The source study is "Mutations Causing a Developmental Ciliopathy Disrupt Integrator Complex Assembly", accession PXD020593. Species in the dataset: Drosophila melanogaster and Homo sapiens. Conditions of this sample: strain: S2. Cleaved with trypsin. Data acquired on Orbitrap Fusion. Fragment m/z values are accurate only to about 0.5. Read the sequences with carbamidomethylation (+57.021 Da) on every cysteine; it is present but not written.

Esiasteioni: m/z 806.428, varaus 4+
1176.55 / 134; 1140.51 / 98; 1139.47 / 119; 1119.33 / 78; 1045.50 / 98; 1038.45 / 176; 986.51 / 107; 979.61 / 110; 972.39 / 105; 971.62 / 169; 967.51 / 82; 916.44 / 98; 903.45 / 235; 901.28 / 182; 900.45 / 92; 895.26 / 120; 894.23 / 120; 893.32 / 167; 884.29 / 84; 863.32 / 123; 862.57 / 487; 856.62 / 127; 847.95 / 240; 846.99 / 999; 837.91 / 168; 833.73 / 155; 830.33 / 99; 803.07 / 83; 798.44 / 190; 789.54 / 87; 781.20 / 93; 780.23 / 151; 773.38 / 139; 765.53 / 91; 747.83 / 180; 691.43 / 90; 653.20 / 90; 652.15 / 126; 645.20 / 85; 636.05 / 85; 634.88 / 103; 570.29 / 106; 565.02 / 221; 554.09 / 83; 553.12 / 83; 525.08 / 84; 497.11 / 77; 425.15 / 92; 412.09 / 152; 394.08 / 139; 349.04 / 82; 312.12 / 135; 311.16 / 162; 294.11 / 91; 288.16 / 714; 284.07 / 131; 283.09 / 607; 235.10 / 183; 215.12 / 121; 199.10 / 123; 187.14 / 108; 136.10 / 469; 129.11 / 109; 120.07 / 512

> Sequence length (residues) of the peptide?
It contains 27 residues.

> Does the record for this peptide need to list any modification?
The answer is no.

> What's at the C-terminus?
R = arginine.

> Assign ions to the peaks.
{"120.07": "immonium F", "136.10": "immonium Y", "283.09": "a2+", "288.16": "y2+", "311.16": "b2+", "394.08": "b3-H2O+", "412.09": "b3+", "497.11": "a4+", "570.29": "y9++", "634.88": "y10++", "691.43": "y11++ or y18-H2O+++", "747.83": "y12++", "773.38": "y6+", "789.54": "y13-H2O++", "798.44": "y13++", "830.33": "y21+++", "846.99": "y14++", "862.57": "y22+++", "901.28": "y7+", "903.45": "y15++", "967.51": "y16++", "986.51": "b8+", "1038.45": "y8+", "1045.50": "y18++", "1119.33": "y19++", "1139.47": "y9+", "1140.51": "y9+ isotope", "1176.55": "y20++"}

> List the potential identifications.
  FYTLIPHNFGVQLPTLIETHQQIEDLR, confident

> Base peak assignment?
mz=846.99; ion=y14++; description=the last 14 residues (PTLIETHQQIEDLR), charge 2+

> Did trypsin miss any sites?
It has none.